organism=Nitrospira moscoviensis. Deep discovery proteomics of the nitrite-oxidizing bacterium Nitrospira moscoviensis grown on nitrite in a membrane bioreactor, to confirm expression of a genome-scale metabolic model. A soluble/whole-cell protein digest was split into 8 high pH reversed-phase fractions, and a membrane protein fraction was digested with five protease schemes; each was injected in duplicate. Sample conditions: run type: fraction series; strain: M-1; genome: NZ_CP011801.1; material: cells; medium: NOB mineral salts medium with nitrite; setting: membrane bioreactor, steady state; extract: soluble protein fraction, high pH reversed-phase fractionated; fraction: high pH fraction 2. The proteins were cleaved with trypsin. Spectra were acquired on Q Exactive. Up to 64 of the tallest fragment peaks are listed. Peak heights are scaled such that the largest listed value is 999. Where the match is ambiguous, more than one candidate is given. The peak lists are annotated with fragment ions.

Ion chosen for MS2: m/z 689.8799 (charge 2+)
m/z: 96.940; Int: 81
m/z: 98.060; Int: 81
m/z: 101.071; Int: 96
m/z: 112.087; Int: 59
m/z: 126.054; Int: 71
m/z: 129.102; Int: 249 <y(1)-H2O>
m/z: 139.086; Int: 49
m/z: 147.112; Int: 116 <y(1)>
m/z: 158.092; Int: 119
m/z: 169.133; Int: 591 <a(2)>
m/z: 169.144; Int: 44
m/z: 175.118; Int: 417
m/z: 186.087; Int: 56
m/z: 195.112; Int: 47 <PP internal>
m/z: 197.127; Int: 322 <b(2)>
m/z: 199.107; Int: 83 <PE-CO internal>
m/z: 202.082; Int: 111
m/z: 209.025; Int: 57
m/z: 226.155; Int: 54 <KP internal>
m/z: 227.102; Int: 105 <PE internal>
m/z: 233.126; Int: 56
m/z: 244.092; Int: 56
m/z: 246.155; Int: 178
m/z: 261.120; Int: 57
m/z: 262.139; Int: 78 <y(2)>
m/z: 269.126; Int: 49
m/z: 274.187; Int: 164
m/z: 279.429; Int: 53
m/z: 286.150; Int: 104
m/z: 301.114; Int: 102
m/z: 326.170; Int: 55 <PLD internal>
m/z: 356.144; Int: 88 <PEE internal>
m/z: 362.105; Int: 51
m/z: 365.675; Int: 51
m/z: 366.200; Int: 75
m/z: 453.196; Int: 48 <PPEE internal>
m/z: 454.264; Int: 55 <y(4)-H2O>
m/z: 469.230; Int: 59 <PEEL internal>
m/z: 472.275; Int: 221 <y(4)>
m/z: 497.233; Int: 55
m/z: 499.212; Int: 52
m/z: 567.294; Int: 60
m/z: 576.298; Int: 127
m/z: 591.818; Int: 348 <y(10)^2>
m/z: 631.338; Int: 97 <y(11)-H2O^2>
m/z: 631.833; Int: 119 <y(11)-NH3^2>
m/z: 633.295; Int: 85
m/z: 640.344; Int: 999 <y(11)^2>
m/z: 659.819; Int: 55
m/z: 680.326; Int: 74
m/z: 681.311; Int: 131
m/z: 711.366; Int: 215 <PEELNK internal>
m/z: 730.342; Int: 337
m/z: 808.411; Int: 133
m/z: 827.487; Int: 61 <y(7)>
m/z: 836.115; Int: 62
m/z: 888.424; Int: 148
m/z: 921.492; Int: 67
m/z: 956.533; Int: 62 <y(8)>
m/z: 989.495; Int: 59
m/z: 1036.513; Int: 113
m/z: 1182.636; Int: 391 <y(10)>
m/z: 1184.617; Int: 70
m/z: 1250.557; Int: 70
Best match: VPPEELNKPLDK
Conf.: 99%
Molecular formula: C62H103N15O20
Calculated mass: 1377.7504 Da
Precursor error: -3.7 ppm
Explained intensity: 53%
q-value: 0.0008
Protein match: Putative Acriflavine resistance protein A (NITMOv2_2411, A0A0K2GCZ0)
Position in protein: 186-197
Protein's organism: Nitrospira moscoviensis